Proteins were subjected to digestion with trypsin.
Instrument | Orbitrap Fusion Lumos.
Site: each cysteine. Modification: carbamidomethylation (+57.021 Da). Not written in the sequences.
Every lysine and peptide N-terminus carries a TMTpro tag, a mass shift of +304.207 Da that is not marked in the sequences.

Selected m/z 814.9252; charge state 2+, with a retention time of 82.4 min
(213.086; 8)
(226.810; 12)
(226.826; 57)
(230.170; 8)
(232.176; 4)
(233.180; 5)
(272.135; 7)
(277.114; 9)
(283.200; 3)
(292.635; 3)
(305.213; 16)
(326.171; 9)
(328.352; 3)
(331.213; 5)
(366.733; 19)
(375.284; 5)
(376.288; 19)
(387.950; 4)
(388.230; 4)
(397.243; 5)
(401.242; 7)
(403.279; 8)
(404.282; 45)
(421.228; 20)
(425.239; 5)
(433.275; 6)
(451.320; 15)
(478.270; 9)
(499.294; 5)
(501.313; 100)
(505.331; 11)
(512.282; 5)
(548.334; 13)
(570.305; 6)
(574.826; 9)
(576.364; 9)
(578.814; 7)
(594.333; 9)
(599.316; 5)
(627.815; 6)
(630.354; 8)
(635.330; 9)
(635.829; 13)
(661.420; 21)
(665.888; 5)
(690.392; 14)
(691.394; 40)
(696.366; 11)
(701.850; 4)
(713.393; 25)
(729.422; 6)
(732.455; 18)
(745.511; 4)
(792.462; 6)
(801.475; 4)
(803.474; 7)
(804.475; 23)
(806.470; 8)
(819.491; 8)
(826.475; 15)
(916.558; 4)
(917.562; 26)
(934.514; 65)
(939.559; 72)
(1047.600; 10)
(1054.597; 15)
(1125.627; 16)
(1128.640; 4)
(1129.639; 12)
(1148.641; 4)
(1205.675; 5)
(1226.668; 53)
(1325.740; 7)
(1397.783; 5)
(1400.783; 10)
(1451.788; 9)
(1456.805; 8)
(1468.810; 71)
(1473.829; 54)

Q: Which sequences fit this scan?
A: VGSLASDITGFSGN
Estimated probability: 99%

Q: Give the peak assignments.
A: 277.114 y3; 305.213 whole tag; 376.288 a1; 404.282 b1; 548.334 b3; 661.420 b4; 732.455 b5; 801.475 b6-H2O; 819.491 b6; 934.514 b7; 1047.600 b8; 1148.641 b9; 1205.675 b10
Likely also present: VTADILPDLVNR, charge 2, m/z 815.48; its peaks: 388.230 y3; 501.313 y4; 505.331 b2; 576.364 b3; 691.394 b4; 713.393 y6; 804.475 b5; 826.475 y7; 917.562 b6; 939.559 y8; 1125.627 y10; 1129.639 b8; 1226.668 y11